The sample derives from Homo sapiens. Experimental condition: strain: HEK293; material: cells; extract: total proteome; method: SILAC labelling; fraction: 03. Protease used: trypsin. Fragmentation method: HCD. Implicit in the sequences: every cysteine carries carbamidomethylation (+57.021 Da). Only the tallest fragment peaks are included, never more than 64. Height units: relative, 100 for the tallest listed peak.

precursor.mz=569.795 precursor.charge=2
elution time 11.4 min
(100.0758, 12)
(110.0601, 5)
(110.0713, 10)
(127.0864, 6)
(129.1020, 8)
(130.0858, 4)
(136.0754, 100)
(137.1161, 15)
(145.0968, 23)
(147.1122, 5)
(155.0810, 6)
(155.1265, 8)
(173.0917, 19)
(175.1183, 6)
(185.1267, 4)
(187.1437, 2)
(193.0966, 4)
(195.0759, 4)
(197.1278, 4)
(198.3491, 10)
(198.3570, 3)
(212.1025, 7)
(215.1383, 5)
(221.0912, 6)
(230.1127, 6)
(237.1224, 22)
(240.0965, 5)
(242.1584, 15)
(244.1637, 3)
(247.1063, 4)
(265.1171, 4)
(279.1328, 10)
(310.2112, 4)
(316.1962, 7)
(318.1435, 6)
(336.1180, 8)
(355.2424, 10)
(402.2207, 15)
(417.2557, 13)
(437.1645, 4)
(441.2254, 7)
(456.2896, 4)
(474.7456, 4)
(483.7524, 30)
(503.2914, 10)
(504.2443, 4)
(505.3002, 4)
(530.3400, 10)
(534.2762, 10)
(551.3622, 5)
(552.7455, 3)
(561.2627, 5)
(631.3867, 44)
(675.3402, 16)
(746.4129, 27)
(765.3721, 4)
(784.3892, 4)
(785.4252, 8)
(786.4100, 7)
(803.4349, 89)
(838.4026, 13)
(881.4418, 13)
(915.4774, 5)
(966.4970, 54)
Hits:
- ATYGDTINRK | near certain
Matched intensity: 70%
Fragment annotation:
147.11: y1
417.26: y3
530.34: y4
631.39: y5
316.20: y5^2
746.41: y6
803.43: y7
402.22: y7^2
966.50: y8
483.75: y8^2
534.28: y9^2
173.09: b2
129.10: y1-18
130.09: y1-17
785.43: y7-18
786.41: y7-17
474.75: y8-18^2
155.08: b2-18
318.14: b3-18
145.10: a2
187.14: internal TI-28
193.10: internal YG-28
197.13: internal TI-18
215.14: internal TI
221.09: internal YG
237.12: internal TY-28
247.11: internal TY-18
265.12: internal TY
336.12: internal YGD
437.16: internal TYGD
136.08: Y immonium